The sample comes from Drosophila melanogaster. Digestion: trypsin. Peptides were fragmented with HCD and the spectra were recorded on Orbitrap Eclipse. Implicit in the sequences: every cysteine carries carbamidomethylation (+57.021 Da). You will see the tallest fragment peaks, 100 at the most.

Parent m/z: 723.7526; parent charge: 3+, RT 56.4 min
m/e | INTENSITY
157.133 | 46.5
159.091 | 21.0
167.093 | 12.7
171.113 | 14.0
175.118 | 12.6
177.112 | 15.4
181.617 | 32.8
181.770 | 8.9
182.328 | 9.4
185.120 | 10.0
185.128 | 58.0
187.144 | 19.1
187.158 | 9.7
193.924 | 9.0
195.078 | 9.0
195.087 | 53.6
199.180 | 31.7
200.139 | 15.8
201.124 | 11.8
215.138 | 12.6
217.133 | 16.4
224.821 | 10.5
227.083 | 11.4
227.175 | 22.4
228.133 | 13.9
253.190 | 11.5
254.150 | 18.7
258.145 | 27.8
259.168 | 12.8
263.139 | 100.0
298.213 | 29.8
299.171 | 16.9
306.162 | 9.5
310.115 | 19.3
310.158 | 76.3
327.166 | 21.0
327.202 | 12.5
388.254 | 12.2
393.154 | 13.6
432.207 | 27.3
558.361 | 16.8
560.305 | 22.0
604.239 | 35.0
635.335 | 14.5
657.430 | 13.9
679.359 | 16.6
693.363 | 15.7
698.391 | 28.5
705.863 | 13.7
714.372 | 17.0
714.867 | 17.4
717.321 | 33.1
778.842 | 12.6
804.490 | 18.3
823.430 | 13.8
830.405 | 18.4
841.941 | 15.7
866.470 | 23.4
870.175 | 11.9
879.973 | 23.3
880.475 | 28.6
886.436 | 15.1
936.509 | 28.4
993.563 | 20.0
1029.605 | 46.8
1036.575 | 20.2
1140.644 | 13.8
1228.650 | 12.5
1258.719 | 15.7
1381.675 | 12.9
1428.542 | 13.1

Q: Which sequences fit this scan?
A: ALLILSYHTQPQFVAVQLK - 99%

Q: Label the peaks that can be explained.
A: a2+ (157.133) | b2+ (185.128) | b3+ (298.213) | int(AVQ) (299.171) | int(TQP) (327.166) | y3+ (388.254) | y5+ (558.361) | y6+ (657.430) | y12++ (698.391) | y7+ (804.490) | y14++ (823.430) | y15++ (879.973) | y15++ iso1 (880.475) | y16++ (936.509) | y9+ (1029.605) | b10+ (1140.644) | y11+ (1258.719)

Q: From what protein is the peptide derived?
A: CLIP-associating protein (chb, Q9NBD7), residues 346 to 364.

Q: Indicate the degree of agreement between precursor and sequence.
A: Calculated m/z 723.7525 implies an error of +0.1 ppm.

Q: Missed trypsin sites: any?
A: No.

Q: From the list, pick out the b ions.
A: b2, b3 and b10.